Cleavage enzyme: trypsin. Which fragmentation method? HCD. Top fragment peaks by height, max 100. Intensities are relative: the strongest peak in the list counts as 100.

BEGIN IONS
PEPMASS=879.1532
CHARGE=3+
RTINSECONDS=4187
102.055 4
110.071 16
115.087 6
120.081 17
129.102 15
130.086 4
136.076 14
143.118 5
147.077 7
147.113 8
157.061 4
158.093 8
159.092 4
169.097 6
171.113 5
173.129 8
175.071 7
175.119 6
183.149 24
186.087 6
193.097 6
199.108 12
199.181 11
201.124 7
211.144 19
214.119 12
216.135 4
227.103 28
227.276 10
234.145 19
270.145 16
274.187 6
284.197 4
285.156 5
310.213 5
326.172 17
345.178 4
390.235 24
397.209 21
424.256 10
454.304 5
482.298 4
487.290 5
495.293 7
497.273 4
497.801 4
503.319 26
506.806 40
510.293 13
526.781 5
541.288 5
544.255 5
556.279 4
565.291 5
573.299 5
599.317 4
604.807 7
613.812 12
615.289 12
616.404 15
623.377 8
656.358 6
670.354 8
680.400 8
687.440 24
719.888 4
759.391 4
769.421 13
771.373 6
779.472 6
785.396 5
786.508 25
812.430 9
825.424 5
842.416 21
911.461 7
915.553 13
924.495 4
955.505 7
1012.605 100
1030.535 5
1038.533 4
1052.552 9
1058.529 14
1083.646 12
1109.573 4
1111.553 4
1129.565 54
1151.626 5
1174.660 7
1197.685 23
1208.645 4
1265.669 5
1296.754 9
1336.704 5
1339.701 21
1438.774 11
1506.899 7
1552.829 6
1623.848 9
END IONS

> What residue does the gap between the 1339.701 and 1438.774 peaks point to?
The interval measures 99.073 and matches valine (V), residue mass 99.068.

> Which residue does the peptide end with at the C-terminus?
K = lysine.

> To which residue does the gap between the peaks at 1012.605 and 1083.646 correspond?
The residue matching the gap of 71.041 is alanine (A), residue mass 71.037.

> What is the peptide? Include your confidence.
SSIGGLGTTHFAPIVNAPEVAILGVSK (prob. 0.99)

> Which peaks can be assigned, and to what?
ion	m/z
y10	1012.605
b12	1129.565
y10^2+	506.806
internal PE	227.103
y5	503.319
y8	786.508
y7	687.440
internal PI-CO	183.149
y4	390.235
y12	1197.685
internal APEV	397.209
b14	1339.701
y2	234.145
internal PI	211.144
immonium F	120.081
internal PEV	326.172
b3-H2O	270.145
immonium H	110.071
y1-H2O	129.102
y6	616.404
b11	1058.529
y9	915.553
internal PEVAI	510.293
y11	1083.646
internal VN	214.119
b13^2+	613.812
internal PE-CO	199.108
b15	1438.774
internal PIVN	424.256
b17	1623.848
y13	1296.754
b17^2+	812.430
internal NA-CO	158.093
b14^2+	670.354
y1	147.113
internal SI-CO	173.129
internal PEVAIL	623.377
internal SI	201.124
b10	911.461
b2	175.071
internal PIVNA	495.293
y15	1506.899
b13-H2O^2+	604.807
y24^2+	1174.660
a2	147.077
internal AP	169.097
internal NA	186.087
b12^2+	565.291
internal PIV	310.213
internal VNA	285.156
internal IG-CO	143.118
internal IG	171.113
a11	1030.535
b12-H2O	1111.553
b15^2+	719.888
y2-H2O	216.135
b12-H2O^2+	556.279
y1-NH3	130.086
b4	345.178
immonium E	102.055
b2-H2O	157.061
y10-H2O^2+	497.801
internal VAI	284.197
b6-H2O	497.273

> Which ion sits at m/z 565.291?
Ion b12^2+ is the peak at m/z 565.291: the first 12 residues (SSIGGLGTTHFA), charge 2+.

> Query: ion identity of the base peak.
m/z 1012.605 is y10: the last 10 residues (PEVAILGVSK), charge 1+.

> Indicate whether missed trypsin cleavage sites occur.
No site was missed.